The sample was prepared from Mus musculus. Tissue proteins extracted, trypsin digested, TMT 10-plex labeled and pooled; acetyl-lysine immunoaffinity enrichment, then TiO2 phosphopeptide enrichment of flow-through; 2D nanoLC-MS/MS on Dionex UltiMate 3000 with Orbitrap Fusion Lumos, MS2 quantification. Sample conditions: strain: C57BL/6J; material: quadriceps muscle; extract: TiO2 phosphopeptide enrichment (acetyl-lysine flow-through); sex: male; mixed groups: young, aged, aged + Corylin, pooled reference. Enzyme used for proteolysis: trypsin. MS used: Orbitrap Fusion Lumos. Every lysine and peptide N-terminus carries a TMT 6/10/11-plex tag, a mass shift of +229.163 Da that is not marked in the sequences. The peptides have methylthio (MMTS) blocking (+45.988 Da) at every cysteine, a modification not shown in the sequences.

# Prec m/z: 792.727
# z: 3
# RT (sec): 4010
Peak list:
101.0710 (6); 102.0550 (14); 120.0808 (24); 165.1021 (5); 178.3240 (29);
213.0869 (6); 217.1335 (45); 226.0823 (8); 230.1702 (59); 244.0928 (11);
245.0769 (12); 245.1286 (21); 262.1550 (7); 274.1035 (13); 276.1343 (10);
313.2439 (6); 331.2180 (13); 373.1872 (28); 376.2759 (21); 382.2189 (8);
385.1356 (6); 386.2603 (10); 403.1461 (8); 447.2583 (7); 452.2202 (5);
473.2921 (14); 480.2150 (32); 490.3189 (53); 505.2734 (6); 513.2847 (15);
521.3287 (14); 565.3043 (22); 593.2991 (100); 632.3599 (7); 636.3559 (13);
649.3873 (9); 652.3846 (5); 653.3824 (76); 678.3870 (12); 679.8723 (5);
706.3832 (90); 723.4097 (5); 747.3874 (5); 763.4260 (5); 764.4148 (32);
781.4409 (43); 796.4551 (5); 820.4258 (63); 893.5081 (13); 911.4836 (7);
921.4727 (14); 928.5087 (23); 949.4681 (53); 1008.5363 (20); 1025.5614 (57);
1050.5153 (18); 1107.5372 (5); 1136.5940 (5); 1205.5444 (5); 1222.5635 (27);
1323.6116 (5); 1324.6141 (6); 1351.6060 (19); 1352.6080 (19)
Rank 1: TCLLNETGDEPFQYKN
How sure: 0.99
Modifications: only the fixed ones | Chemical formula: C98[13C]8H164N22[15N]2O33S2 | Theoretical neutral mass: 2375.1543 Da | Matched intensity: 89% | Observed mass: 2375.159 Da | Residues the ladder does not order: K15-N16
Annotation:
- immonium Q, 101.0710
- immonium E, 102.0550
- immonium F, 120.0808
- int(PF-CO), 217.1335
- int(NE-H2O), 226.0823
- intact tag, 230.1702
- int(NE), 244.0928
- int(DE), 245.0769
- int(PF), 245.1286
- int(TGD), 274.1035
- int(FQ), 276.1343
- b1, 331.2180
- int(PFQ), 373.1872
- int(ETGD), 403.1461
- a2, 452.2202
- y2-NH3, 473.2921
- b2, 480.2150
- y2, 490.3189
- y6++, 513.2847
- int(YK), 521.3287
- a3, 565.3043
- b3, 593.2991
- y3-NH3, 636.3559
- int(QYK), 649.3873
- y3, 653.3824
- a4, 678.3870
- b4, 706.3832
- y4-H2O, 763.4260
- y4-NH3, 764.4148
- y4, 781.4409
- int(FQYK), 796.4551
- b5, 820.4258
- int(PFQYK), 893.5081
- y5-NH3, 911.4836
- a6, 921.4727
- y5, 928.5087
- b6, 949.4681
- y6-NH3, 1008.5363
- y6, 1025.5614
- b7, 1050.5153
- b8, 1107.5372
- y7-H2O, 1136.5940
- b9-NH3, 1205.5444
- b9, 1222.5635
- a10, 1323.6116
- a10 iso1, 1324.6141
- b10, 1351.6060
- b10 iso1, 1352.6080